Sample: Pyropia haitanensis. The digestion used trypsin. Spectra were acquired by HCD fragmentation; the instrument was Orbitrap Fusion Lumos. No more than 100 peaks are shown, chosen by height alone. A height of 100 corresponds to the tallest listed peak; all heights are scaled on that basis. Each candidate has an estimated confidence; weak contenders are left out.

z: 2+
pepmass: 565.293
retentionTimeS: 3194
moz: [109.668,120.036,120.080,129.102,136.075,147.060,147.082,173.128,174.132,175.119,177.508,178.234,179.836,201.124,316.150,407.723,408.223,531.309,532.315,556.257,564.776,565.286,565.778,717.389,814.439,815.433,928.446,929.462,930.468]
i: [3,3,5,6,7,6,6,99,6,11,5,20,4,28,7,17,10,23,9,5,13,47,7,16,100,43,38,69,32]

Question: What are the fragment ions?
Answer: 175.119 y1, 531.309 y4, 717.389 y5, 814.439 y6, 407.723 y6(2+), 929.462 y7, 201.124 b2, 316.150 b3, 173.128 a2, 174.132 a2 M+1, 408.223 y6(2+) M+1, 532.315 y4 M+1, 930.468 y7 M+1

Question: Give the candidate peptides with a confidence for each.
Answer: TVDPWGLWR [99%]